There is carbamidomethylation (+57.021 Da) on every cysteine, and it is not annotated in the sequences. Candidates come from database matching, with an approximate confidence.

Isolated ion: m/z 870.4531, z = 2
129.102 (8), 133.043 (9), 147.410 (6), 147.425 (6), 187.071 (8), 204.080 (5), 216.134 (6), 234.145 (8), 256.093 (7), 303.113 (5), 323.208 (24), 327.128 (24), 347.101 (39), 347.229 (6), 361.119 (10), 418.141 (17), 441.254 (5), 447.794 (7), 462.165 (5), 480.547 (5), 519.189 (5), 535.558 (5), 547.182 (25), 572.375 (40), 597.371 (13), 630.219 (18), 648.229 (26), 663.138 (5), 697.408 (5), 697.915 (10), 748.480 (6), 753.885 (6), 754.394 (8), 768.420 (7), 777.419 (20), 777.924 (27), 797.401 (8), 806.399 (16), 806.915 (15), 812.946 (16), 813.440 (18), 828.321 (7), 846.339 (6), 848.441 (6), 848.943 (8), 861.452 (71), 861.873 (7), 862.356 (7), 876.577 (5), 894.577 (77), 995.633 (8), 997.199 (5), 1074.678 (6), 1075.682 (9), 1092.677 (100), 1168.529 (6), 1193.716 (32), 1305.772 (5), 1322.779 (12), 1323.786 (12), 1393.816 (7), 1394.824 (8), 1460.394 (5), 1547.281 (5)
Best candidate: DACAETPTPPKPKLSK
Estimated confidence: 99%
Modified residues: only the fixed ones
Error: -0.4 ppm
Share of listed intensity explained: 79%
Measured neutral mass: 1738.892 Da
Residues whose order the peaks leave open: P9-K11, P12-K13
What each peak is: 1092.677 y10, 894.577 y8, 861.452 prec-H2O^2, 572.375 y5, 347.101 b3, 1193.716 y11, 777.924 y14^2 13C, 648.229 b6, 547.182 b5, 323.208 int. PPK, 777.419 y14^2, 630.219 b6-H2O, 418.141 b4, 812.946 y15^2, 597.371 y11^2, 1323.786 y12 13C, 1322.779 y12, 361.119 int. CAE, 133.043 imm(C(cam)), 797.401 b15^2, 995.633 y9, 234.145 y2, 129.102 y1-H2O, 1394.824 y13 13C, 187.071 b2, 447.794 y8^2, 768.420 y14-H2O^2, 828.321 b8-H2O, 1393.816 y13, 753.885 b14^2, 1074.678 y10-H2O, 216.134 y2-H2O, 347.229 y3, 846.339 b8, 1168.529 b11, 697.408 y13^2, 303.113 int. ACA, 519.189 a5, 462.165 int. CAET, 876.577 y8-H2O

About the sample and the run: The sample: run type: standard. Fragmentation was carried out by HCD. No biological sample was used; the peptides were synthesised.